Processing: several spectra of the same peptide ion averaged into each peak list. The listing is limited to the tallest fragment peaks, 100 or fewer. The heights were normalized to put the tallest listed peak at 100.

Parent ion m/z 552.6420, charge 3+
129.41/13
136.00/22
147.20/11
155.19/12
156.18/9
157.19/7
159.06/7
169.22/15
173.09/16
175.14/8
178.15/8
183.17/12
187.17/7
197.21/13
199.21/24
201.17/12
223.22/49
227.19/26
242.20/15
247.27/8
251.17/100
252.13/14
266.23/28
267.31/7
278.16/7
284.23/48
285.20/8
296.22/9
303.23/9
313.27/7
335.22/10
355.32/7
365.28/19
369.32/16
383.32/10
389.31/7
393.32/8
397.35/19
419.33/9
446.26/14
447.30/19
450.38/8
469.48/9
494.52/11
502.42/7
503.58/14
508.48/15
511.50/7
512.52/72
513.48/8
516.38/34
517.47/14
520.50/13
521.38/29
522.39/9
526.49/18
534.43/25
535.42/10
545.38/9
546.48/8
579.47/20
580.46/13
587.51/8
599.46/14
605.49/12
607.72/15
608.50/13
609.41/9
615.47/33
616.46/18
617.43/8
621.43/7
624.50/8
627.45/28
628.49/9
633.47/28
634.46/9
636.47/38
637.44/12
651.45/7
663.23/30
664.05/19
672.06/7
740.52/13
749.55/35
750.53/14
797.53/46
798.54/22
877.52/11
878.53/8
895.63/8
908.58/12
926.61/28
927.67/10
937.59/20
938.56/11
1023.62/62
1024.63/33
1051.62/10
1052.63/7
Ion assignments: y1 147.20 | y3²⁺ 199.21 | a2 223.22 | b2 251.17 | y2-H2O 266.23 | y2 284.23 | y3 397.35 | a4 419.33 | b4 447.30 | y9²⁺ 512.52 | b5-H2O 516.38 | b5-H2O iso1 517.47 | y4 526.49 | b5 534.43 | b5 iso1 535.42 | y11²⁺ or a6 605.49 | b6-H2O 615.47 | b12-H2O²⁺ 621.43 | y5 627.45 | y5 iso1 628.49 | b6 633.47 | b6 iso1 634.46 | y6 740.52 | y7 797.53 | y7 iso1 798.54 | y8 926.61 | y8 iso1 927.67 | y9 1023.62 | y9 iso1 1024.63
Peptide matches:
  HLPVSVPEGLTELHK | confident, 99%
Modifications: none | Molecular formula: C75H122N20O22 | Explained intensity: 48% | Order taken from the database: H1-L2, P3-V4

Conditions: The sample material stems from Zea mays. Fragmentation by HCD. MS2 resolution: low (0.5 m/z tolerance).